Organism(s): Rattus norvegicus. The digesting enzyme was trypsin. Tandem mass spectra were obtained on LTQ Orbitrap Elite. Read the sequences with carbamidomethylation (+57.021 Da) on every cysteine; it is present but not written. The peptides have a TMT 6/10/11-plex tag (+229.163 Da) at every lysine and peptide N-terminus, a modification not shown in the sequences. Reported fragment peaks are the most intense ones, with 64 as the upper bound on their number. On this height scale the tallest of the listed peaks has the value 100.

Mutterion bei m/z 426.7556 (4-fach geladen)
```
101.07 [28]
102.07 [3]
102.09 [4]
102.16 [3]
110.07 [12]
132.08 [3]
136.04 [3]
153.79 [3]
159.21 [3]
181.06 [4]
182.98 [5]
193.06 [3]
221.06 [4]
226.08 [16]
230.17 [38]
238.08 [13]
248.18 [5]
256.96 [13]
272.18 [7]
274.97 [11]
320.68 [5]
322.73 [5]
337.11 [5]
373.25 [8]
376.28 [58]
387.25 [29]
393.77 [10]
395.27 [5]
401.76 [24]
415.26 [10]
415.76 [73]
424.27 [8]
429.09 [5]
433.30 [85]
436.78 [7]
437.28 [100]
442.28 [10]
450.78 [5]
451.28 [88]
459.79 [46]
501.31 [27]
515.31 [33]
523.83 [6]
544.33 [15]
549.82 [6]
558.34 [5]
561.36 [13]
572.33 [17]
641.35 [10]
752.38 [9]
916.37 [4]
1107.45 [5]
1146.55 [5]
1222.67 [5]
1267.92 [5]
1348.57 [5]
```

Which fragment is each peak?
376.28	y1
433.30	y2
561.36	y3
322.73	b2²⁺
387.25	b3²⁺
415.76	b4²⁺
451.28	b5²⁺
515.31	b6²⁺
572.33	b7²⁺
544.33	y3-NH3
442.28	b5-H2O²⁺
101.07	imm(Q)
230.17	intact tag

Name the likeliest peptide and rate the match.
{"KGEGAQNQGK": "99%"}

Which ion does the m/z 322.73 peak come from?
m/z 322.73 represents b2²⁺, namely the first 2 residues (KG), charge 2+.

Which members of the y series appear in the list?
y1, y2 and y3.

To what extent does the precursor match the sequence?
Calculated m/z 426.7556 implies an error of -0.1 ppm.